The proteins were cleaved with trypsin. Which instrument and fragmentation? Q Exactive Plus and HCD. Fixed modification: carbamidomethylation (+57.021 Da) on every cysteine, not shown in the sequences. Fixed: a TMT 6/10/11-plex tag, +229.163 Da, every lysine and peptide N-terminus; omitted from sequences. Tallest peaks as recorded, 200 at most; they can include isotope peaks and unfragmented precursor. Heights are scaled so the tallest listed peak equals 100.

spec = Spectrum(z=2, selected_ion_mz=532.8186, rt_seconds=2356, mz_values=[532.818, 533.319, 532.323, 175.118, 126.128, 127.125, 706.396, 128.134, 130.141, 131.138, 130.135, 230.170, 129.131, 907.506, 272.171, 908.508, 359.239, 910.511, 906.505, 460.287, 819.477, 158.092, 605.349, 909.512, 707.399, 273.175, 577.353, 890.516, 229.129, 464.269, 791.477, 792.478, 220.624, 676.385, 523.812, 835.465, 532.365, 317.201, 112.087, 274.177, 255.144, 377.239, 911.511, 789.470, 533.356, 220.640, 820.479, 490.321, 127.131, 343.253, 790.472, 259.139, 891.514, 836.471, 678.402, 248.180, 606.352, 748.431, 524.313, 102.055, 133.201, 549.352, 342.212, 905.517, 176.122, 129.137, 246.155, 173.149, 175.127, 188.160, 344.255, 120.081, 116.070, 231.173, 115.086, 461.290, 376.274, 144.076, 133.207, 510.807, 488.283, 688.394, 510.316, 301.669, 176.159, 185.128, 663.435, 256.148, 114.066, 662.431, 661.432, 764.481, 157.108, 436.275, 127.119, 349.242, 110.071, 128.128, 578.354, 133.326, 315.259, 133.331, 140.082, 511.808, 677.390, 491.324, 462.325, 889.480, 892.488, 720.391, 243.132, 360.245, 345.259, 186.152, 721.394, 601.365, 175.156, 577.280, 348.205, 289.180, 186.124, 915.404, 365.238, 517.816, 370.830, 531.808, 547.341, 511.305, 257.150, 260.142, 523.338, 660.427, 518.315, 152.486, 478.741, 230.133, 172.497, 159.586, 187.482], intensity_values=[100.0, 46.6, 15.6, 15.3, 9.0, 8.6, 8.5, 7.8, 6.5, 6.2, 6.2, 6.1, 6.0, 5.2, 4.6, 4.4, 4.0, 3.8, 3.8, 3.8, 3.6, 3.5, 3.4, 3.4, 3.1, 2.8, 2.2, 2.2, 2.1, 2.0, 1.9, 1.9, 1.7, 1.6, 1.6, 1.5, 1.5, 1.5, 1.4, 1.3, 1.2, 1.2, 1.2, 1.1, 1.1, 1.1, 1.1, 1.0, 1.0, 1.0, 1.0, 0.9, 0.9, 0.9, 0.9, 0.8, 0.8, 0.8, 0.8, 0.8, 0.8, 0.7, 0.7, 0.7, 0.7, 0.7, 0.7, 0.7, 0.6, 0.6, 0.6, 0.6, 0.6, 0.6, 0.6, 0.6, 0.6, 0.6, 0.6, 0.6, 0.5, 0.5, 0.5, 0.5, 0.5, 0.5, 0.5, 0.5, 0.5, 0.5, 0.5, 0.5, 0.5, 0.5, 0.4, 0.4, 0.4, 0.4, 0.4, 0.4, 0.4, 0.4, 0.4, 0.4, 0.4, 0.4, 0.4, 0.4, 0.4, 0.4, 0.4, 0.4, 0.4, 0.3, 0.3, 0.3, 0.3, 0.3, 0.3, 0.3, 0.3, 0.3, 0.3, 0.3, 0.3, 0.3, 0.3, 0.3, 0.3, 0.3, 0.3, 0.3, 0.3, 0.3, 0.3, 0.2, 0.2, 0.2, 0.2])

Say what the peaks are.
102.055 [immonium E], 112.087 [immonium R-17], 120.081 [immonium F], 126.128 [reporter], 127.119 [reporter], 127.125 [reporter], 127.131 [reporter], 128.128 [reporter], 128.134 [reporter], 129.131 [reporter], 129.137 [reporter], 130.135 [reporter], 130.141 [reporter], 131.138 [reporter], 157.108 [y1-18], 158.092 [y1-17], 175.118 [y1], 176.122 [y1 M+1], 185.128 [internal LA], 229.129 [y2-17], 230.133 [y2-17 M+1], 230.170 [whole tag], 231.173 [whole tag M+1], 243.132 [internal LE], 246.155 [y2], 317.201 [b1], 342.212 [y3-17], 359.239 [y3], 360.245 [y3 M+1], 436.275 [a2], 464.269 [b2], 488.283 [y4], 523.812 [prec-18(2+)], 524.313 [prec-18(2+) M+1], 532.818 [prec(2+)], 533.319 [prec(2+) M+1], 577.353 [b3], 578.354 [b3 M+1], 601.365 [y5], 678.402 [a4], 706.396 [b4], 707.399 [b4 M+1], 748.431 [y6], 819.477 [b5], 820.479 [b5 M+1], 890.516 [b6], 891.514 [b6 M+1]

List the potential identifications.
SFLELAR [high]

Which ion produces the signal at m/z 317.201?
m/z: 317.201 | Ion: b1 | Description: the first residue (S), charge 1+

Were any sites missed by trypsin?
Zero.

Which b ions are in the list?
b1, b2, b3, b4, b5 and b6.